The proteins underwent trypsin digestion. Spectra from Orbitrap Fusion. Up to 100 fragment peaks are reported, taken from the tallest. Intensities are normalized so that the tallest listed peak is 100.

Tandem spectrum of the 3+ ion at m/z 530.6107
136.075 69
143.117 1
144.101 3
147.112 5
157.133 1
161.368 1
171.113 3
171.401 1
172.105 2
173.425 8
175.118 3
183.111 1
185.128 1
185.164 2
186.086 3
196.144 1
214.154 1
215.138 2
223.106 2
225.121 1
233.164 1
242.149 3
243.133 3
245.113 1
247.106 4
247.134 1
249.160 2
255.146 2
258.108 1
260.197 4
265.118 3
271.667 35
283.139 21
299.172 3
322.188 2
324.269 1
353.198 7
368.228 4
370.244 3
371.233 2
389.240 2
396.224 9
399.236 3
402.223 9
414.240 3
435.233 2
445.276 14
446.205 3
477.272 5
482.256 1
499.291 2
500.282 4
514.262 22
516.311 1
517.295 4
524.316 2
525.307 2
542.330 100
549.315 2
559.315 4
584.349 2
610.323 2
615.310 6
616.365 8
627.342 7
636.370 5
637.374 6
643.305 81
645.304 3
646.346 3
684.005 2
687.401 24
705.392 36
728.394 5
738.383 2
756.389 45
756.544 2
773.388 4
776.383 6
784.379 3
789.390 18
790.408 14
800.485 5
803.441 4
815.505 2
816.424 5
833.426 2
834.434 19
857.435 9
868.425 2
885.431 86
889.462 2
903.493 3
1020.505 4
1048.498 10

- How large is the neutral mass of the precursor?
  It is 1588.810 Da, since (m/z − 1.00728) × 3 gives that value.

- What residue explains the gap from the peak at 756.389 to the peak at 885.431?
  Gap of 129.042 observed, consistent with residue mass 129.043 for glutamate (E).

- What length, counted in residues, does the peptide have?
  Length: 13 residues.

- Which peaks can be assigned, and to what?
  147.112: y1+; 260.197: y2+; 445.276: y4+; 542.330: y5+; 271.667: y5++; 705.392: y6+; 353.198: y6++; 834.434: y7+; 399.236: b3+; 514.262: b4+; 643.305: b5+; 756.389: b6+; 885.431: b7+; 1048.498: b8+; 370.244: y3-H2O+; 525.307: y5-NH3+; 816.424: y7-H2O+; 738.383: b6-H2O+; 615.310: a5+; 728.394: a6+; 857.435: a7+; 1020.505: a8+; 186.086: internal-GQ; 214.154: internal-QI-CO; 215.138: internal-IE-CO; 225.121: internal-IE-H2O; 242.149: internal-QI; 243.133: internal-IE; 283.139: internal-PGQ; 299.172: internal-GQI; 396.224: internal-PGQI; 446.205: internal-YPGQ; 136.075: Imm-Y

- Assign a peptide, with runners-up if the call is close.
  1. RIEDELEYPGQIK (very high)

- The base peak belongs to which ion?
  mz=542.330; ion=y5+; description=the last 5 residues (PGQIK), charge 1+

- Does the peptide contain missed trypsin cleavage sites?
  It contains 1, located after R1.

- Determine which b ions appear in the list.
  b3, b4, b5, b6, b7 and b8.